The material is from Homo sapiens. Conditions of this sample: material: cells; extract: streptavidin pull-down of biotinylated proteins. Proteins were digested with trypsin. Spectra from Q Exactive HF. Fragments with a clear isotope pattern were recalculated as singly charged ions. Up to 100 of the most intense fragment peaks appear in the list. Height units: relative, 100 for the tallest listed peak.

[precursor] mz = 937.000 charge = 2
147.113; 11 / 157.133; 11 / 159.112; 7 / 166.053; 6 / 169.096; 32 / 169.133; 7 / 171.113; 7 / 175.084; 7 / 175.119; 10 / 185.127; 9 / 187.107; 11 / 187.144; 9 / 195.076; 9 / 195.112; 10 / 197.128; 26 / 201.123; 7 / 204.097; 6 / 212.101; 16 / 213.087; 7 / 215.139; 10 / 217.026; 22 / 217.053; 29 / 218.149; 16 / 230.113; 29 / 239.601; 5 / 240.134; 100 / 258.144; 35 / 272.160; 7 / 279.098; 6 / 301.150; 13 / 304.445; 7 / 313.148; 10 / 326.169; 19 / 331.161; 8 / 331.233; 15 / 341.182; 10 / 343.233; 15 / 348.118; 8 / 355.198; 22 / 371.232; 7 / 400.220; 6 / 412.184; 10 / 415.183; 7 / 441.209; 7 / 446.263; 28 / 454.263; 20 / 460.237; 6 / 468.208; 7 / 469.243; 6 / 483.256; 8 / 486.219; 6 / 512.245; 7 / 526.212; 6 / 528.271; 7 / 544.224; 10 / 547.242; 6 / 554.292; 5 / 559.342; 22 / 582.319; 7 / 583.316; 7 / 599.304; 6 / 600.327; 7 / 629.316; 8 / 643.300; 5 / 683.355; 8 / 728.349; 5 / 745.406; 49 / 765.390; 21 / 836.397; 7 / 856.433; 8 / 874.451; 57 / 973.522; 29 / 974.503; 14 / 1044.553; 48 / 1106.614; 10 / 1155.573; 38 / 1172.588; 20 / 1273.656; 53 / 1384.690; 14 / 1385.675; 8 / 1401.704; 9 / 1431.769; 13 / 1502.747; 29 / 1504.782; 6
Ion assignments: 147.113: y1 +K, 218.149: y2 +A, 331.233: y3 +L, 446.263: y4 +D, 559.342: y5 +I, 745.406: y7 +GE, 874.451: y8 +E, 973.522: y9 +V, 1044.553: y10 +A, 1273.656: y12 +TQ, 1401.704: y13 +Q, 1502.747: y14 +T, 187.107: b2 +VS, 258.144: b3 +A, 371.232: b4 +L, 600.327: b6 +TQ, 201.123: y2-NH3, 856.433: y8-H2O, 1155.573: y11-NH3, 1384.690: y13-NH3, 169.096: b2-H2O, 240.134: b3-H2O, 454.263: b5-H2O, 582.319: b6-H2O, 583.316: b6-NH3, 159.112: a2, 343.233: a4, 157.133: internal AL-CO, 171.113: internal AV, 185.127: internal AL, 187.144: internal LT-CO, 197.128: internal LT-H2O, 212.101: internal TQ-H2O, 215.139: internal LT, 230.113: internal TQ, 272.160: internal SAL, 301.150: internal TQA, 313.148: internal TQT-H2O, 331.161: internal TQT, 400.220: internal TQAV, 415.183: internal VEGE
Shortlist:
#1 VSALTQTQAVEGEIDLAK [confident, 99%]
Modified residues: none; Molecular formula: C80H137N21O30; Calculated mass: 1871.9840 Da; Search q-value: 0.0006; Neutral mass: 1871.985 Da; Residues whose order the peaks leave open: V1-S2, T7-Q8, G12-E13